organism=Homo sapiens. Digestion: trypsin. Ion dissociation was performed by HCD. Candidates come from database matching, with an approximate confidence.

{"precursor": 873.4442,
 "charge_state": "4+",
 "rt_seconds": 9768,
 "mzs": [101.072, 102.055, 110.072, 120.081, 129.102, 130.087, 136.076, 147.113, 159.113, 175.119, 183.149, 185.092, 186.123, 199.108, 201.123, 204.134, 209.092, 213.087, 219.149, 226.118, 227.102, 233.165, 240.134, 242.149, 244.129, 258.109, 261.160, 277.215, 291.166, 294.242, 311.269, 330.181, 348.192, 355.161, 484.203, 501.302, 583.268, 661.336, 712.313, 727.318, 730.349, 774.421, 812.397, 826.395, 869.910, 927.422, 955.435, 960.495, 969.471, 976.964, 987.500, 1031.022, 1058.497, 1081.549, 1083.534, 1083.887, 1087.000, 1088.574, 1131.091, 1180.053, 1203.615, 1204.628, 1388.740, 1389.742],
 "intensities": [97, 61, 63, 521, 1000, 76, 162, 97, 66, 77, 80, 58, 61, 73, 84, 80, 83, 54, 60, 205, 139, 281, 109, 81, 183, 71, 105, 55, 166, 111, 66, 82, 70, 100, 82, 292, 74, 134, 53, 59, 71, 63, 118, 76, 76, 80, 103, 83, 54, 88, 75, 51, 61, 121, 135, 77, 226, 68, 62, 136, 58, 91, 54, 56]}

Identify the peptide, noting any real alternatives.
KDPEQEVEKFVTSNTQELGKDKWLC[Carbamidomethyl]PLSGK
Confidence in the match: confident, 99%

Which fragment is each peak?
101.072 is immonium Q, 102.055 is immonium E, 120.081 is immonium F, 129.102 is y1-18, 130.087 is y1-17, 147.113 is y1, 185.092 is internal DP-28, 186.123 is y2-18, 201.123 is internal VT, 204.134 is y2, 213.087 is internal DP, 226.118 is b2-18, 227.102 is b2-17, 242.149 is y5-18(2+), 244.129 is b2, 258.109 is internal EQ, 291.166 is y3, 330.181 is internal FVT-18, 348.192 is internal FVT, 355.161 is b6-18(2+), 484.203 is internal PEQE, 501.302 is y5, 583.268 is internal PEQEV, 661.336 is y6, 712.313 is internal PEQEVE, 727.318 is b6, 774.421 is y7, 826.395 is b7, 955.435 is b8, 960.495 is y8, 987.500 is y17(2+), 1031.022 is y18(2+), 1081.549 is y19(2+), 1083.534 is b9, 1131.091 is y20(2+), 1203.615 is y10, 1204.628 is y21(2+), 1388.740 is y12, 1389.742 is y12 13C

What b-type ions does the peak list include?
b2, b6, b7, b8 and b9.

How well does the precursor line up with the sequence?
Taking 873.4435 as the calculated m/z, the error equals +0.8 ppm.

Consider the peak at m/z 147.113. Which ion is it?
m/z 147.113 is identified as y1, representing the last residue (K), charge 1+.